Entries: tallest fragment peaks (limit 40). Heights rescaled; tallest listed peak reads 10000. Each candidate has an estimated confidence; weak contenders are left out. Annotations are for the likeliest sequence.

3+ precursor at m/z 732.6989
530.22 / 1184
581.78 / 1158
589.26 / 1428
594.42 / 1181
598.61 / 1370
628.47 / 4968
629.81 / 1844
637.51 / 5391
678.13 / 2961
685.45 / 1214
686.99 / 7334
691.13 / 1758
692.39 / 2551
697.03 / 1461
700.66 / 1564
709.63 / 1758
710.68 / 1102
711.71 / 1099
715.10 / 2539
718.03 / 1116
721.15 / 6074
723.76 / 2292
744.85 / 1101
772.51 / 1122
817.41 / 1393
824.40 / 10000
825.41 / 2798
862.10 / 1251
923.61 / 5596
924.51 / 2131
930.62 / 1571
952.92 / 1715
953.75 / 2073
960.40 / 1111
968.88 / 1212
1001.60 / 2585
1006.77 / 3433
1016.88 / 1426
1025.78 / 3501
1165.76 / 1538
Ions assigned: 594.42 is y5, 709.63 is y6, 824.40 is y7, 923.61 is y8, 598.61 is y11^2+, 817.41 is b8, 930.62 is b9, 1001.60 is b10, 530.22 is b11^2+, 637.51 is b13^2+, 686.99 is b14^2+, 744.85 is b15^2+, 1025.78 is b20^2+, 692.39 is y6-NH3, 685.45 is b7-NH3, 628.47 is b13-H2O^2+, 678.13 is b14-H2O^2+, 825.41 is y7 isotope, 924.51 is y8 isotope
First choice: SATNTKVDIAGSQVDDYGNIK (0.99)
Chemical formula: C92H150N26O36 | Bond coverage: 9 of 20 | Protein match: Serine-aspartate repeat-containing protein E (sdrE, O86489) | Organism: Staphylococcus aureus | Neutral mass: 2195.075 Da

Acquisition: Sample origin: Staphylococcus aureus subsp. aureus str. Newman. Recorded for this sample: strain: Newman; material: cells; medium: chemically defined medium without methionine; treatment: methionine addition after methionine deprivation; dose: 10 mM methionine; time: 60 min after methionine addition; method: Orbitrap Elite, label-free. The digesting enzyme was trypsin. Acquired with CID fragmentation. Low-resolution MS/MS; allow 0.5 m/z on fragment masses.